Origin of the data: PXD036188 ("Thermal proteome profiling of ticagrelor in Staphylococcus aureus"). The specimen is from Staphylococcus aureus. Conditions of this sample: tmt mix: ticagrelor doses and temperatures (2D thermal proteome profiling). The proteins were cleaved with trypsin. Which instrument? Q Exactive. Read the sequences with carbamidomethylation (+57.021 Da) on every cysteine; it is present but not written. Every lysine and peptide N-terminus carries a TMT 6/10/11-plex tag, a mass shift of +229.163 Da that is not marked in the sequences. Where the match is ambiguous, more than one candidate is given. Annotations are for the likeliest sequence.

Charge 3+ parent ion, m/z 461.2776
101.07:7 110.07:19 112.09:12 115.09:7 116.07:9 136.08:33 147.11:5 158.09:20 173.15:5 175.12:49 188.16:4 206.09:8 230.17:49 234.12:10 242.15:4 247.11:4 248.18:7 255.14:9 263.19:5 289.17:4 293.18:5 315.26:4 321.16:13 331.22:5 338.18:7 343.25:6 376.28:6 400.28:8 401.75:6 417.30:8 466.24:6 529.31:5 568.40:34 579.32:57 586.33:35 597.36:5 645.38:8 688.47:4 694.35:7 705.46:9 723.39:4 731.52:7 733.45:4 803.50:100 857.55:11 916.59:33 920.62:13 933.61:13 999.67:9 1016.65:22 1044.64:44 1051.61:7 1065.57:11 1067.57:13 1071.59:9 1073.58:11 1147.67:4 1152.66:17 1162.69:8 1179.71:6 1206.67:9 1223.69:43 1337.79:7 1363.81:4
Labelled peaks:
175.12,y1+
338.18,y2+
466.24,y3+
579.32,y4+
694.35,y5+
1051.61,y6+
331.22,b1+
688.47,b2+
803.50,b3+
916.59,b4+
1044.64,b5+
158.09,y1-NH3+
321.16,y2-NH3+
1016.65,a5+
242.15,internal-LQ
101.07,imm Q
112.09,imm R-NH3
136.08,imm Y
230.17,tag ion
Best match: TKDLQYR [very high]
Precursor mass error: -1.5 ppm
Explained intensity: 52%
Bonds covered: 6 of 6
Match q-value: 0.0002
Measured neutral mass: 1380.811 Da
Stretches of unproven order: none